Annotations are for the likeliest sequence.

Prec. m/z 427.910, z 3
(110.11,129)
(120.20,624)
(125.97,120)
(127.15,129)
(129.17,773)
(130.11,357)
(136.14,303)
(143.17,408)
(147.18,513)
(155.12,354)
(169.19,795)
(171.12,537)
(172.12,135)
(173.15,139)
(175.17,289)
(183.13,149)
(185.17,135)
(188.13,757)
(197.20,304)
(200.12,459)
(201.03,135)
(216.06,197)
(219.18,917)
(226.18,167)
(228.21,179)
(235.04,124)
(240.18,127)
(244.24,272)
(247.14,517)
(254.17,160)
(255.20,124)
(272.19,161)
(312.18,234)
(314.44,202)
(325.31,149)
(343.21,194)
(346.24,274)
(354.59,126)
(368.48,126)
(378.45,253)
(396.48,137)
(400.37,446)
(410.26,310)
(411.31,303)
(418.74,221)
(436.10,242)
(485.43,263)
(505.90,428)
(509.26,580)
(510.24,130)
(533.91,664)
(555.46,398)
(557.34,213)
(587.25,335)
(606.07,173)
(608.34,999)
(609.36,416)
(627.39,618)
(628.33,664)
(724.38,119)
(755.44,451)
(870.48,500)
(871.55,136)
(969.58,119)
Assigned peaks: a2+ = 188.13; y11++ = 533.91; y7+ = 627.39; b5-H2O+ = 509.26; y1+ = 147.18; y9+ = 870.48; y8+ = 755.44; y4+ = 400.37; y10++ = 485.43; y8++ = 378.45; y9++ = 436.10; y7++ = 314.44; b2+ = 216.06; y3+ = 343.21; y2-H2O+ = 228.21; y3-H2O+ = 325.31; y9+ isotope = 871.55; y10+ = 969.58
Peptide: NTPVDKGGIGPVK
Confidence: confident
Mods: none | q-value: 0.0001 | Measured neutral mass: 1280.708 Da

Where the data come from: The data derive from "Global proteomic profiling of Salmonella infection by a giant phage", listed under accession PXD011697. The sample material stems from Salmonella phage SPN3US. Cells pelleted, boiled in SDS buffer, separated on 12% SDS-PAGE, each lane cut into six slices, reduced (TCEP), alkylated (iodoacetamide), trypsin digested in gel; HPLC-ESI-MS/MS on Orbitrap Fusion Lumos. Sample conditions: material: cells; medium: M9CA medium with glucose. The proteins underwent trypsin digestion. Source instrument: Orbitrap Fusion Lumos. Fragments were measured at unit resolution, so match them within 0.5 m/z.